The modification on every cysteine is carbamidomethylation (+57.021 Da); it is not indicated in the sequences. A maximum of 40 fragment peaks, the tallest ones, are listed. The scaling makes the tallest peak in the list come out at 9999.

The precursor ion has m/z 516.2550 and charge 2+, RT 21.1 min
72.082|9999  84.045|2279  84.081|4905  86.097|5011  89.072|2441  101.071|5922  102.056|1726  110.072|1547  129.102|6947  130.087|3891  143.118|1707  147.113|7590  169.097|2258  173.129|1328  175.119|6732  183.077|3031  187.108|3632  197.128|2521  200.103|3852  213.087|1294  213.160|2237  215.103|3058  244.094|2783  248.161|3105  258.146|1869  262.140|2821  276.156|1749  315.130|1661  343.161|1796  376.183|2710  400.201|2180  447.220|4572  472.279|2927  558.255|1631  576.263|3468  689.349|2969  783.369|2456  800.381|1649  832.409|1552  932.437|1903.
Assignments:
- 72.082: imm V
- 84.045: imm E-H2O
- 84.081: imm K-NH3
- 86.097: imm L/I
- 101.071: imm Q
- 102.056: imm E
- 129.102: y1-H2O
- 130.087: y1-NH3
- 147.113: y1
- 187.108: a2
- 215.103: b2
- 244.094: int. DQ
- 262.140: y2
- 315.130: int. EAN
- 343.161: b3
- 376.183: y3
- 400.201: y7-H2O^2
- 447.220: y4
- 558.255: y5-H2O
- 576.263: y5
- 689.349: y6
- 800.381: y7-NH3
- 932.437: y8
Leading candidate: VDQLEANDK [99%]
Mods: none; Molecular formula: C42H70N12O18; Calculated mass: 1030.4931 Da; Precursor mass error: +2.3 ppm; Matched intensity: 67%; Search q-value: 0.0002; Protein's organism: Caenorhabditis elegans; Neutral mass: 1030.495 Da

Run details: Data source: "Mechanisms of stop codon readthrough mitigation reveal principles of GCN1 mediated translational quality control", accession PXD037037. Species in the dataset: Caenorhabditis elegans and Homo sapiens. Proteolysis: trypsin. MS2 spectra: HCD, acquired on Q Exactive HF.